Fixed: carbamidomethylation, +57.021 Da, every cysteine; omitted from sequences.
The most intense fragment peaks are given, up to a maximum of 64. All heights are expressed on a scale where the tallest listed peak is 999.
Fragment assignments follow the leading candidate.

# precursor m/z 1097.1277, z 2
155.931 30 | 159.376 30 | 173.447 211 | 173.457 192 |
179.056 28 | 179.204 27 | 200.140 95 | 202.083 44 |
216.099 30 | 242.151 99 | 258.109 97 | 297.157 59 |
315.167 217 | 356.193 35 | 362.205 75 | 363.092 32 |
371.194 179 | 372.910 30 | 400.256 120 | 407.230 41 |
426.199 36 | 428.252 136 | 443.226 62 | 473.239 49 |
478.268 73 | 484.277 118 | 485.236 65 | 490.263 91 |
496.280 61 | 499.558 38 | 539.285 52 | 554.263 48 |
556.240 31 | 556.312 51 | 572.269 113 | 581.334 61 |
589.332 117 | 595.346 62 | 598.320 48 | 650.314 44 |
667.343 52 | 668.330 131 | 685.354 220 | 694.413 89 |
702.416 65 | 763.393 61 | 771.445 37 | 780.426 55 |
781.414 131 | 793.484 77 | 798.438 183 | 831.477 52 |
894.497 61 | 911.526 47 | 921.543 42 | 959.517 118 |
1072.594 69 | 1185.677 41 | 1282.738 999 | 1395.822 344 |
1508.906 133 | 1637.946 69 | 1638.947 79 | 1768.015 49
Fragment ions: -
ID: no reliable match

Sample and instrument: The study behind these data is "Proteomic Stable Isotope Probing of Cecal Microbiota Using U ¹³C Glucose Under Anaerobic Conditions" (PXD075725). Conditions of this sample: organism: mouse cecal microbiota; treatment: 100% U-13C glucose labelling; medium: deoxygenated M9 medium with 0.3 g/L sodium thioglycolate; setting: anaerobic incubation. The enzyme used for digestion was trypsin. Fragmentation was carried out by HCD, with Orbitrap Fusion Lumos as the instrument.